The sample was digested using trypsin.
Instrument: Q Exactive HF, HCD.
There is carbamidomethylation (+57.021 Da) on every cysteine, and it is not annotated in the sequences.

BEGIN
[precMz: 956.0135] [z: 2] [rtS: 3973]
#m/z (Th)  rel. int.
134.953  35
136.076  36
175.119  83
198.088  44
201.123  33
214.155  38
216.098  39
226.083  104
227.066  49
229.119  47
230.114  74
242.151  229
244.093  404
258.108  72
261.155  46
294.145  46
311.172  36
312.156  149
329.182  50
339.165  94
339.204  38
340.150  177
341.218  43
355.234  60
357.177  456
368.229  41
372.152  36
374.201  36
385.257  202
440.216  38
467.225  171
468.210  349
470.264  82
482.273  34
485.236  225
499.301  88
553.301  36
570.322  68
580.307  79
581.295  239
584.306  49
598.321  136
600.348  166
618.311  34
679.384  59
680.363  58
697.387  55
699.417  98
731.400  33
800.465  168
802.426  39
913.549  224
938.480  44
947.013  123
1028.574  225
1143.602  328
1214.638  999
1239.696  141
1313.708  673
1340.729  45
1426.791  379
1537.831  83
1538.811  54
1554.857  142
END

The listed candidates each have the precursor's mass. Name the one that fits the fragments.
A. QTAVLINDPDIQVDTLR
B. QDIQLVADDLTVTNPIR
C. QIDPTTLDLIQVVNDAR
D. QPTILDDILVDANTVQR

The peptide is QDIQLVADDLTVTNPIR (B). Match counts for b and y ions: 3 for A, 18 for B, 4 for C and 1 for D.

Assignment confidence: 99%
Peak annotations:
ion	m/z
y1	175.119
internal TV	201.123
internal IQ-28	214.155
a2	216.098
b2-18	226.083
b2-17	227.066
internal DI	229.119
internal IQ	242.151
b2	244.093
a3	329.182
b3-18	339.165
b3-17	340.150
internal QLV	341.218
internal IQL	355.234
b3	357.177
y3-17	368.229
y3	385.257
b4-18	467.225
b4-17	468.210
internal DIQL	470.264
y4-17	482.273
b4	485.236
y4	499.301
a5	570.322
b5-18	580.307
b5-17	581.295
b5	598.321
y5	600.348
b6-18	679.384
b6-17	680.363
b6	697.387
y6	699.417
y7	800.465
y8	913.549
parent-18(2+)	947.013
y9	1028.574
y10	1143.602
y11	1214.638
y12	1313.708
y13	1426.791
y14-17	1537.831
y14	1554.857